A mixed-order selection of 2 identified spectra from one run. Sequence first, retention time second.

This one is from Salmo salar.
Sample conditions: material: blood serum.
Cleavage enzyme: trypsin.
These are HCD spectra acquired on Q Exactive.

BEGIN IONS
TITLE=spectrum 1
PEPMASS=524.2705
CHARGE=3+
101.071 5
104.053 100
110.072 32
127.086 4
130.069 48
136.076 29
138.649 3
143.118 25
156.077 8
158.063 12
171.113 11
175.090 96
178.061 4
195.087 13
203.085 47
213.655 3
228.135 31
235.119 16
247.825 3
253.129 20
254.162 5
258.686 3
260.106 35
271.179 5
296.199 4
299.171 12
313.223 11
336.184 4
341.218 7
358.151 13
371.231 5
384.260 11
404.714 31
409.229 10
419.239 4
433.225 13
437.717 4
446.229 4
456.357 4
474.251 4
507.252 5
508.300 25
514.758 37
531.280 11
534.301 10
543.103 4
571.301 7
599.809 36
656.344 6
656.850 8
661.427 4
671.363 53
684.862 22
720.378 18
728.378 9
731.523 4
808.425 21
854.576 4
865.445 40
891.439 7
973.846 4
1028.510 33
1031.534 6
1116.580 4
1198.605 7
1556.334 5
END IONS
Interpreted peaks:
156.077,y1
253.129,y2
409.229,y3
508.300,y4
671.363,y5
336.184,y5 2+
808.425,y6
404.714,y6 2+
865.445,y7
433.225,y7 2+
1028.510,y8
514.758,y8 2+
571.301,y9 2+
1198.605,y10
599.809,y10 2+
656.344,y11 2+
684.862,y12 2+
720.378,y13 2+
203.085,b2
260.106,b3
235.119,y2-H2O
175.090,a2
143.118,int. GL-CO
171.113,int. GL
195.087,int. GH
228.135,int. GLG
254.162,int. RP
299.171,int. AGLG
341.218,int. GLGL
358.151,int. YGH
419.239,int. YVR
104.053,M immonium
110.072,H immonium
136.076,Y immonium
656.850,y11 2+ isotope
Plausible peptides:
* MAGLGLYGHYVRPH 0.99
Retention time: 28.7 min

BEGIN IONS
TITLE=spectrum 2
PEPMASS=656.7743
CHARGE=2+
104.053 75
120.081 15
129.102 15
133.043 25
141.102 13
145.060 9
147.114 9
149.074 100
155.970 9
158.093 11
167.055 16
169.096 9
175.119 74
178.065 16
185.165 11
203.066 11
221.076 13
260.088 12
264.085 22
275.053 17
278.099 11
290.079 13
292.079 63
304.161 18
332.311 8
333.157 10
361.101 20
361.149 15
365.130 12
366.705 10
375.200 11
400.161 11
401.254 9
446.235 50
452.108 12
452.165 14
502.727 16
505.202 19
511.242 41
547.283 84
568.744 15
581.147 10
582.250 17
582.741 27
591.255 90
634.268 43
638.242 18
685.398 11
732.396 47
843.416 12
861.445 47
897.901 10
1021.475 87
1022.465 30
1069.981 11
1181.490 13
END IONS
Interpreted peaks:
175.119,y1
304.161,y2
375.200,y3
446.235,y4
547.283,y5
732.396,y6
366.705,y6 2+
861.445,y7
1021.475,y8
511.242,y8 2+
1181.490,y9
591.255,y9 2+
292.079,b2
452.108,b3
581.147,b4
505.202,b8 2+
158.093,y1-NH3
502.727,y8-NH3 2+
582.250,y9-H2O 2+
582.741,y9-NH3 2+
264.085,a2
290.079,int. C(+57.02)E
104.053,M immonium
133.043,C(cam) immonium
Plausible peptides:
* MC(+57.02)C(+57.02)EK(+57.02)TAAER 0.90
Retention time: 7.1 min